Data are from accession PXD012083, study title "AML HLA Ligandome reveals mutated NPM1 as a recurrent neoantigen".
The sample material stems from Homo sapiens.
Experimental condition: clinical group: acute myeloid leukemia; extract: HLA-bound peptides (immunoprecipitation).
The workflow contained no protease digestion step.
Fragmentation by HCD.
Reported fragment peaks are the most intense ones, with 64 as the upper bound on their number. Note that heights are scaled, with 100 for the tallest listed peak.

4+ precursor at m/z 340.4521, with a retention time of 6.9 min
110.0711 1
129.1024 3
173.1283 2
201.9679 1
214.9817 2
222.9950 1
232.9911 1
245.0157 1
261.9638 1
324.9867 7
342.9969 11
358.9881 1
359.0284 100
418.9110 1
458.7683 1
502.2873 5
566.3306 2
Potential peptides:
#1 NIKSTERKVRQ (prob. 90%)
Elemental formula: C56H103N21O18
Calculated monoisotopic mass: 1357.7790 Da
Error: +0.2 ppm
Backbone bonds with an ion: 3 of 10
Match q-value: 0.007
Source protein: Synaptosomal-associated protein 29 (SNAP29, O95721)
Location: 247-257
Protein's organism: Homo sapiens
Residues the ladder does not order: N1-I2, T5-Q11
Ions assigned:
y7++	458.7683
y8++	502.2873
y9++	566.3306